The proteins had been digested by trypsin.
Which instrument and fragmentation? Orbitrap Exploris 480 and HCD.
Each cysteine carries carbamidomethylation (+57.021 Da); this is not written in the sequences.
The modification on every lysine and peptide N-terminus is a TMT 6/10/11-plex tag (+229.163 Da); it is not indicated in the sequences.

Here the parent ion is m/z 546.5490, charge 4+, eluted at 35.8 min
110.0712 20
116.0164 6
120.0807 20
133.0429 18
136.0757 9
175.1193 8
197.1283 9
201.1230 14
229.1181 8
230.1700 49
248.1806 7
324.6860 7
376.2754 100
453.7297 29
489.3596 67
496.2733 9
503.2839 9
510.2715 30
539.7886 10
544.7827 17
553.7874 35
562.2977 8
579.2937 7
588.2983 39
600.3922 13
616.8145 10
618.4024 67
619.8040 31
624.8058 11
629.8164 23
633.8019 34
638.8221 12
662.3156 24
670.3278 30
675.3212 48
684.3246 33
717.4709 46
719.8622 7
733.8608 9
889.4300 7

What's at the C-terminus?
Lysine, K.

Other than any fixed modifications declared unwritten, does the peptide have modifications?
No, nothing to report.

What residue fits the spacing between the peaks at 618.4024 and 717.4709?
The gap is 99.0685, which matches valine (V), residue mass 99.0684.

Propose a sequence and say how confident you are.
FRDEELSCTVVELK (confidence 99%)

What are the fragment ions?
376.2754 -> y1 | 489.3596 -> y2 | 618.4024 -> y3 | 230.1700 -> cleaved tag | 675.3212 -> b9-18^2+ | 717.4709 -> y4 | 553.7874 -> b7^2+ | 633.8019 -> b8^2+ | 684.3246 -> b9^2+ | 510.2715 -> b6^2+ | 453.7297 -> b5^2+ | 120.0807 -> Imm-F | 133.0429 -> Imm-C(cam) | 544.7827 -> b7-18^2+ | 201.1230 -> internal LS | 600.3922 -> y3-18 | 733.8608 -> b10^2+ | 229.1181 -> internal VE | 889.4300 -> b5-17 | 324.6860 -> b3^2+

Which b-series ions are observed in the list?
b3, b5, b6, b7, b8, b9 and b10.

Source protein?
Alpha-1-antichymotrypsin (SERPINA3, P01011), residues 254 to 267.